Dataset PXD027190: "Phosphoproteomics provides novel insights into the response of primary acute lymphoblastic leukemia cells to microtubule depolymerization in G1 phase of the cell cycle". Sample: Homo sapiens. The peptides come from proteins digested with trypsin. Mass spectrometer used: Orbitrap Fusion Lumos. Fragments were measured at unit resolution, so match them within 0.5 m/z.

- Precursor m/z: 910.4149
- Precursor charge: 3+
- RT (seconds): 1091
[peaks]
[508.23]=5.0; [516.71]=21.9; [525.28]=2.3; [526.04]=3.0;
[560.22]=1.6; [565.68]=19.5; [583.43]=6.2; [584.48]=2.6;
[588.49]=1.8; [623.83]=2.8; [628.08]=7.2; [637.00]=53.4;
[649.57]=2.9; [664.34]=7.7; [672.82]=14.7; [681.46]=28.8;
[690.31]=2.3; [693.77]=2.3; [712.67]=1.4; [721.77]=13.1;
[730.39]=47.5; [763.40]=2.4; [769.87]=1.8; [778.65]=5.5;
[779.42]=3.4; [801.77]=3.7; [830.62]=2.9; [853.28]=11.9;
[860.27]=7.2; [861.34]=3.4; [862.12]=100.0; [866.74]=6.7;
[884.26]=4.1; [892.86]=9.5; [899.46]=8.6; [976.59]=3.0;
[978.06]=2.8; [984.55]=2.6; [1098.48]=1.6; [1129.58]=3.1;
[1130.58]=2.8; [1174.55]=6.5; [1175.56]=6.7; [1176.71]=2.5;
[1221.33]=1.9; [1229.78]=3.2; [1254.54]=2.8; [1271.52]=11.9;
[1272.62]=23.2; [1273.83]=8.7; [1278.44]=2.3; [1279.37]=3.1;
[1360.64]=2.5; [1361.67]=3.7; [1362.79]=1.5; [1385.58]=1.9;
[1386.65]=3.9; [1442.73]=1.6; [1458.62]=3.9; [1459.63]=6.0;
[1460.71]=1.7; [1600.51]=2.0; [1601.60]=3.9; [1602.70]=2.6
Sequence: (+229.16)-RQS(+79.97)GLYDSQNPPTVNNC(+57.02)AQDR - 0.80 / (+229.16)-RQSGLY(+79.97)DSQNPPTVNNC(+57.02)AQDR - 0.10 / (+229.16)-RQSGLYDS(+79.97)QNPPTVNNC(+57.02)AQDR - 0.05
The fragments leave the site open.
Assigned peaks under the best match: 516.71 -> b7-H3PO4^2; 565.68 -> b7^2; 583.43 -> b3-H3PO4; 584.48 -> b3-H3PO4 M+1; 623.83 -> b9-H3PO4^2; 664.34 -> b3-NH3; 672.82 -> b9^2; 681.46 -> b3; 763.40 -> y6; 860.27 -> y7-NH3; 861.34 -> y7-NH3 M+1; 976.59 -> y8; 1129.58 -> b7; 1130.58 -> b7 M+1; 1174.55 -> y10; 1271.52 -> y11; 1360.64 -> b10-H3PO4; 1385.58 -> y12; 1458.62 -> b10